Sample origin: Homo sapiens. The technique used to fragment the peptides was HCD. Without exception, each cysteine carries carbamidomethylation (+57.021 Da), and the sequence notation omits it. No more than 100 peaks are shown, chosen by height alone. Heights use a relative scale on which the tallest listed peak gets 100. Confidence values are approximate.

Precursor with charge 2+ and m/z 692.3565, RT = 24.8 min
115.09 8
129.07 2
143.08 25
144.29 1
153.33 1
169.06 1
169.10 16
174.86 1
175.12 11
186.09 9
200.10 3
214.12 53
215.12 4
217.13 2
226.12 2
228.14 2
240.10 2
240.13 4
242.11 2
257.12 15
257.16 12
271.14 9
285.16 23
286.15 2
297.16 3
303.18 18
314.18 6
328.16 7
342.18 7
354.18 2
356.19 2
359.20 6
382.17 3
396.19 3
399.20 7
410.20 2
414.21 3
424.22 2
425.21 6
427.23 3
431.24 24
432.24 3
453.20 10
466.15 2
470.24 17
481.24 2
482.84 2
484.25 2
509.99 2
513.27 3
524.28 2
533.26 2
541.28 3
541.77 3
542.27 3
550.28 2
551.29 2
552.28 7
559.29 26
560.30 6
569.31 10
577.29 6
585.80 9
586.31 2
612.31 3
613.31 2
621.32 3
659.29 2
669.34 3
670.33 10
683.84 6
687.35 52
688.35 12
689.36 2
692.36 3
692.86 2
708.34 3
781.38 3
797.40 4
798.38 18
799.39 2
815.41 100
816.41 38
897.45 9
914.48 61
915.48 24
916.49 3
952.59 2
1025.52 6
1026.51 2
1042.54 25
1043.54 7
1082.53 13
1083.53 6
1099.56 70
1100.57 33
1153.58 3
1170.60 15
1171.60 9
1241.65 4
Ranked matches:
- AAAAGQVQQQQQR [very high]
Chemical formula: C55H94N22O20
Theoretical neutral mass: 1382.7015 Da
Error: -2.2 ppm
Matched intensity: 87%
Protein match: Protein phosphatase 1 regulatory subunit 14C (PPP1R14C, Q8TAE6)
Residues: 53-65
Stretches of unproven order: none
Assignments: y1 at 175.12 | y2 at 303.18 | y3 at 431.24 | y4 at 559.29 | y5 at 687.35 | y6 at 815.41 | y7 at 914.48 | y8 at 1042.54 | y9 at 1099.56 | y9(2+) at 550.28 | y10 at 1170.60 | y10(2+) at 585.80 | y11(2+) at 621.32 | b2 at 143.08 | b3 at 214.12 | b4 at 285.16 | b5 at 342.18 | b6 at 470.24 | b7 at 569.31 | y2-17 at 286.15 | y3-17 at 414.21 | y4-18 at 541.28 | y5-17 at 670.33 | y6-17 at 798.38 | y7-17 at 897.45 | y8-17 at 1025.52 | y9-17 at 1082.53 | y9-17(2+) at 541.77 | y10-17 at 1153.58 | y10-17(2+) at 577.29 | b7-18 at 551.29 | b7-17 at 552.28 | a2 at 115.09 | a4 at 257.16 | a5 at 314.18 | precursor-17(2+) at 683.84 | precursor(2+) at 692.36 | int. AG at 129.07 | int. GQ at 186.09 | int. AAG at 200.10 | int. QV at 228.14 | int. QQ at 257.12 | int. AAAG at 271.14 | int. AAGQ at 328.16 | int. QVQ at 356.19 | int. QVQQ at 484.25 | b3+i at 215.12 | y3+i at 432.24 | y9-17(2+)+i at 542.27 | y4+i at 560.30 | y5+i at 688.35 | y5+2i at 689.36 | precursor(2+)+i at 692.86 | y6-17+i at 799.39 | y6+i at 816.41 | y7+i at 915.48 | y8+i at 1043.54 | y9-17+i at 1083.53 | y9+i at 1100.57 | y10+i at 1171.60